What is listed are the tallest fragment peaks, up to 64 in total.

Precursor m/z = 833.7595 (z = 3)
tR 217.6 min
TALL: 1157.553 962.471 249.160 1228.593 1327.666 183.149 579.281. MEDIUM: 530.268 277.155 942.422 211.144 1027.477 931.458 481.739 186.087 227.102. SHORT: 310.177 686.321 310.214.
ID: LYADKGWQPIVAPEMEFYLTK
P(correct): 90%
Modified residues: none
Theoretical neutral mass: 2498.2556 Da
Precursor mass error: +0.4 ppm
Explained intensity: 90%
Order not shown by the fragments: L1-Y2, A3-Q8, P13-E14, M15-K21
Assigned peaks: {"internal PI-CO": 183.149, "internal PI": 211.144, "internal PE": 227.102, "a2": 249.160, "b2": 277.155, "internal PIV": 310.214, "b8++": 481.739, "b9++": 530.268, "y9++": 579.281, "y7": 931.458, "b8": 962.471, "y9": 1157.553, "y10": 1228.593, "y11": 1327.666}

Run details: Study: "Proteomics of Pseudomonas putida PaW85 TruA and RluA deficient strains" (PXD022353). Source species: Pseudomonas putida KT2440. Enzymatic digestion was performed using trypsin. What were the spectra measured on? LTQ Orbitrap XL.